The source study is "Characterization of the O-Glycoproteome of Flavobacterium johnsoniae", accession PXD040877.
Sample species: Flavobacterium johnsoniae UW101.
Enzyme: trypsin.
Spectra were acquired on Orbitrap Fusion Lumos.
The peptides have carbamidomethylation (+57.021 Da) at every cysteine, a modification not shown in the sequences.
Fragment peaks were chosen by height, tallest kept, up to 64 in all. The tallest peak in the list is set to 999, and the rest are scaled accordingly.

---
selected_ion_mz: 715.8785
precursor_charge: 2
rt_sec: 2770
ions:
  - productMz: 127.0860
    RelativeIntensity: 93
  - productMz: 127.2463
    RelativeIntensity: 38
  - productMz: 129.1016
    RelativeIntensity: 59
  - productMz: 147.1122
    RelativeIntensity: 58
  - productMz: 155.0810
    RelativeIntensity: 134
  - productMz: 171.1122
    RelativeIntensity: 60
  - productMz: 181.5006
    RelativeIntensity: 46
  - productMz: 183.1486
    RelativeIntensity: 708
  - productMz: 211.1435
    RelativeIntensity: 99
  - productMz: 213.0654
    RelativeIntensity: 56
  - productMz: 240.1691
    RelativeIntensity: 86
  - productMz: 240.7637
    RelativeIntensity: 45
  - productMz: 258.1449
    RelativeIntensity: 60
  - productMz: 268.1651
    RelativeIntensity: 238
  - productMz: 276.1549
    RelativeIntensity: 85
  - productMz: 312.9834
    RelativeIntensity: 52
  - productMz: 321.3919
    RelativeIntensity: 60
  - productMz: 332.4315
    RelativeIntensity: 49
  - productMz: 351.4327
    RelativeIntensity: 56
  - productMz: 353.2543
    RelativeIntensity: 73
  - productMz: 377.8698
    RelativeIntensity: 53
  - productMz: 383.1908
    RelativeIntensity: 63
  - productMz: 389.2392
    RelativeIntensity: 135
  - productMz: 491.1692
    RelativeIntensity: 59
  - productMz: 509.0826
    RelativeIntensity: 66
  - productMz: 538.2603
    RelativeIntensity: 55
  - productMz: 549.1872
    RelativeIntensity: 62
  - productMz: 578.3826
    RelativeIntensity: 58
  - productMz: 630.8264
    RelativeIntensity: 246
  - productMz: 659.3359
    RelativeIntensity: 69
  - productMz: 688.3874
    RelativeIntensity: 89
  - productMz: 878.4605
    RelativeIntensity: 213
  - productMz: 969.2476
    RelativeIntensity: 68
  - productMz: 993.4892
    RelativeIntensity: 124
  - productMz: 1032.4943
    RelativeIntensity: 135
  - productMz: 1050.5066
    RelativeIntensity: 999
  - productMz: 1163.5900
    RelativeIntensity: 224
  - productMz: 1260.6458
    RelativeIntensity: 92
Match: LGPIGDW[Trp->Kynurenin]GLEIEK
Probability correct: 90%
Formula: C65H103N15O21
Theoretical neutral mass: 1429.7453 Da
Mass error: -2.0 ppm
Cleavages seen: 10 of 12
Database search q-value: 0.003
From protein: Ferredoxin--NADP reductase (Fjoh_1507, A5FJT9)
Organism: Flavobacterium johnsoniae
Observed mass: 1429.742 Da
Order taken from the database: G8-E10
Peak annotations: int. GP-CO 127.09, y1-H2O 129.10, y1 147.11, int. GP 155.08, b2 171.11, int. PI-CO 183.15, int. PI 211.14, a3 240.17, y2-H2O 258.14, b3 268.17, y2 276.15, int. PIGD 383.19, y3 389.24, y11²⁺ 630.83, y12²⁺ 659.34, y6 688.39, y7 878.46, y8 993.49, y9-H2O 1032.49, y9 1050.51, y10 1163.59, y11 1260.65